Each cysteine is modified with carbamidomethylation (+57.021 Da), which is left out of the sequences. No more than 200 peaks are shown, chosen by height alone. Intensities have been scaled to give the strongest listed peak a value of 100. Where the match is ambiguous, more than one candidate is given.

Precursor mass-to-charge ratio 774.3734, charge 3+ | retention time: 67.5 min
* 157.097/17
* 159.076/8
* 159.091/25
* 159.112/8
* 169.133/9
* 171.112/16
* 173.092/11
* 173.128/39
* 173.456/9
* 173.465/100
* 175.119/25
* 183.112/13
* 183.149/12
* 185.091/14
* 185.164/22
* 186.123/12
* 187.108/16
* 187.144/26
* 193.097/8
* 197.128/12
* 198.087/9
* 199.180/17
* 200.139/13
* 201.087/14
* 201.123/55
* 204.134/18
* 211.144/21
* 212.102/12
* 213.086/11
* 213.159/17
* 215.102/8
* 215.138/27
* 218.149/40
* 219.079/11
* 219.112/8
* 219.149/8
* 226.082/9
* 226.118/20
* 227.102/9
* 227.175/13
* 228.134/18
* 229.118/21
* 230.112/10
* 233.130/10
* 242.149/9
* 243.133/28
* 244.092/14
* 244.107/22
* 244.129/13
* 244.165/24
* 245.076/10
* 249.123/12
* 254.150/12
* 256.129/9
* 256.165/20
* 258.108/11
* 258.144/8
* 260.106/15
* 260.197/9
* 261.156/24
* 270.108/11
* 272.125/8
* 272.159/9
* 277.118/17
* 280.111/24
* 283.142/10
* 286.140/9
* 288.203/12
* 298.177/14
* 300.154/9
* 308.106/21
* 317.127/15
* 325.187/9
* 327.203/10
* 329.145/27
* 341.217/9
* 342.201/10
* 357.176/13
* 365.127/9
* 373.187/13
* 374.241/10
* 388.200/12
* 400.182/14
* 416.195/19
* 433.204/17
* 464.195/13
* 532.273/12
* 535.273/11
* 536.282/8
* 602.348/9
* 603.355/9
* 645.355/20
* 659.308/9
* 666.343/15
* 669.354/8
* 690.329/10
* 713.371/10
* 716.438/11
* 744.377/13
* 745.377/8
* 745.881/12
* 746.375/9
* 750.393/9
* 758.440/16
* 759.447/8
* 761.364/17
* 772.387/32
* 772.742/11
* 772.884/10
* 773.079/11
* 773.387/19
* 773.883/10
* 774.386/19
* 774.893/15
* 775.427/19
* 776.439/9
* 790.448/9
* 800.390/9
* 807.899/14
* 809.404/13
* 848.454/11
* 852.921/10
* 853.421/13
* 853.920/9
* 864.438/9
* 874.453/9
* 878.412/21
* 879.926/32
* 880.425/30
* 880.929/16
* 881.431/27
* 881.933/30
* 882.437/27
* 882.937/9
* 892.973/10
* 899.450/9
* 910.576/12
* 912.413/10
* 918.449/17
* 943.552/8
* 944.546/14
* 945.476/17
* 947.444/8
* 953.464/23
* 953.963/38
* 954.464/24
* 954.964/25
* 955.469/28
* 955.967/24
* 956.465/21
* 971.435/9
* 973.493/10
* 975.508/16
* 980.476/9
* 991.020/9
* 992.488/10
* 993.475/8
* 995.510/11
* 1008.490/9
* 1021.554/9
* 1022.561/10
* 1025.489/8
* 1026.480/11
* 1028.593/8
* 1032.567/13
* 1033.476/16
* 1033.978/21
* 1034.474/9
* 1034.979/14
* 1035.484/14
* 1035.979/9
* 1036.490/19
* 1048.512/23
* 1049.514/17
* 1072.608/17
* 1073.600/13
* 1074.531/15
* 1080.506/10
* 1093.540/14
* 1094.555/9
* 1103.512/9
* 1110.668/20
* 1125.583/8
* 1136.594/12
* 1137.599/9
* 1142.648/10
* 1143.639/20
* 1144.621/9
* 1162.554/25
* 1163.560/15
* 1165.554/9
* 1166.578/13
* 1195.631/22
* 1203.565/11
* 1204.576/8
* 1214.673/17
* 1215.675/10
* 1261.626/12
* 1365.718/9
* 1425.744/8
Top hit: VGVCFGSAGPGAVHLMN[Deamidated]GLYDAK, 85%
Molecular formula: C102H157N27O31S2 | Calculated mass: 2320.0980 Da | Mass error: +0.1 ppm | Bonds covered: 12 of 22 | Precursor neutral mass: 2320.098 Da | Order taken from the database: V1-G2, G6-S7, G9-A12, M16-N17, G18-D21, A22-K23
Explained peaks: 157.10 b2, 200.14 y2-H2O, 201.12 y2-NH3, 218.15 y2, 256.17 b3, 388.20 a4, 416.20 b4, 666.34 y6, 772.39 y15 2+, 772.88 y15 2+ M+1, 807.90 y16 2+, 879.93 y18 2+, 880.43 y18 2+ M+1, 880.93 y18 2+ M+2, 881.43 y18 2+ M+3, 912.41 y8, 953.46 y19 2+, 953.96 y19 2+ M+1, 954.46 y19 2+ M+2, 954.96 y19 2+ M+3, 971.44 b11-H2O, 1025.49 y9, 1033.48 y20 2+, 1033.98 y20 2+ M+1, 1034.47 y20 2+ M+2, 1034.98 y20 2+ M+3, 1162.55 y10, 1163.56 y10 M+1, 1261.63 y11

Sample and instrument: The protease used was trypsin. Which instrument and fragmentation? Orbitrap Fusion and HCD.